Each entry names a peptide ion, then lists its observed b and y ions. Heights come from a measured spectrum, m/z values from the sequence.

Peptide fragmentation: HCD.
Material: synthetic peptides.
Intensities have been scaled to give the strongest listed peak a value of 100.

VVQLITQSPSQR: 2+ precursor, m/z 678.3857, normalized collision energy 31
175.119,22% = y1
199.144,23% = b2
303.178,5% = y2
327.203,73% = b3
390.210,3% = y3
402.204,4% = y7++
440.287,23% = b4
487.262,22% = y4
515.288,1% = y9++
553.371,4% = b5
574.294,39% = y5
579.317,2% = y10++
654.419,2% = b6
702.353,24% = y6
803.401,100% = y7
869.509,2% = b8
916.485,47% = y8
966.562,2% = b9
1029.569,35% = y9
1157.627,23% = y10

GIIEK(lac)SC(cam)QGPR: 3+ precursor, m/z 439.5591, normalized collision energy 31
165.100,9% = y3++
171.113,39% = b2
175.119,100% = y1
272.172,21% = y2
284.197,7% = b3
329.193,70% = y3
350.697,5% = b6++
457.252,58% = y4
494.742,2% = b8++
573.782,3% = y9++
630.324,2% = y10++
700.388,2% = b6

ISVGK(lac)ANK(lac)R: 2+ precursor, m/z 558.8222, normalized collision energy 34
175.119,13% = y1
201.123,19% = b2
300.192,1% = b3
357.213,6% = b4
375.235,4% = y2
380.719,5% = y5++
409.230,7% = y6++
458.764,7% = y7++
489.278,16% = y3
502.280,1% = y8++
560.315,48% = y4
760.431,15% = y5
817.453,100% = y6
916.521,36% = y7
1003.553,47% = y8

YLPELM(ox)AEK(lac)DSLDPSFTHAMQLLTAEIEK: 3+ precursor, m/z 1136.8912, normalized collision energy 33
147.113,29% = y1
276.155,25% = y2
277.155,19% = b2
389.239,24% = y3
503.250,12% = b4
589.319,19% = y5
690.367,30% = y6
692.369,20% = y12++
803.451,16% = y7
908.469,100% = y16++
916.535,15% = y8
1013.472,15% = b17++
1066.041,20% = y19++
1123.554,13% = y20++
1175.634,19% = y10
1223.612,19% = y21++
1246.671,47% = y11
1323.652,16% = y23++
1567.259,13% = b27++
1815.931,40% = y16

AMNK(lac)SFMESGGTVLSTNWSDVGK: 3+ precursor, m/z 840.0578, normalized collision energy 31
147.113,15% = y1
203.085,12% = b2
204.134,62% = y2
303.203,26% = y3
317.128,9% = b3
346.174,1% = y6++
403.196,3% = y7++
418.230,15% = y4
441.696,2% = b7++
505.262,36% = y5
506.217,21% = b8++
517.244,36% = b4
553.777,1% = y10++
578.244,5% = b10++
604.276,15% = b5
606.755,1% = b11++
657.279,4% = b12++
682.346,1% = y13++
691.341,23% = y6
710.857,1% = y14++
751.344,13% = b6
805.384,29% = y7
818.894,1% = y16++
857.395,2% = b16++
882.385,11% = b7
906.432,41% = y8
914.416,4% = b17++
993.464,100% = y9
1001.465,1% = y19++
1007.456,1% = b18++
1011.427,18% = b8
1098.459,2% = b9
1101.523,1% = y20++
1106.548,58% = y10
1155.481,2% = b10
1186.530,1% = b22++
1205.616,22% = y11
1212.502,2% = b11
1306.664,1% = y12
1313.550,5% = b12
1363.685,1% = y13
1412.618,1% = b13
1420.707,2% = y14
1507.739,1% = y15
1525.703,1% = b14
1636.781,1% = y16

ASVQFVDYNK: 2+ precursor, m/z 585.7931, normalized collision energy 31
147.113,100% = y1
159.076,34% = b2
258.145,18% = b3
261.156,45% = y2
424.219,53% = y3
539.246,85% = y4
550.275,9% = y9++
632.340,1% = b6
638.314,53% = y5
747.367,1% = b7
785.383,69% = y6
910.430,2% = b8
913.441,42% = y7
1012.510,20% = y8
1024.473,4% = b9

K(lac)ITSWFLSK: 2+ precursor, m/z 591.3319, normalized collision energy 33
147.113,11% = y1
234.145,24% = y2
314.207,16% = b2
347.229,21% = y3
415.255,11% = b3
494.297,18% = y4
502.287,1% = b4
680.377,12% = y5
688.366,1% = b5
767.409,17% = y6
868.456,100% = y7
981.540,18% = y8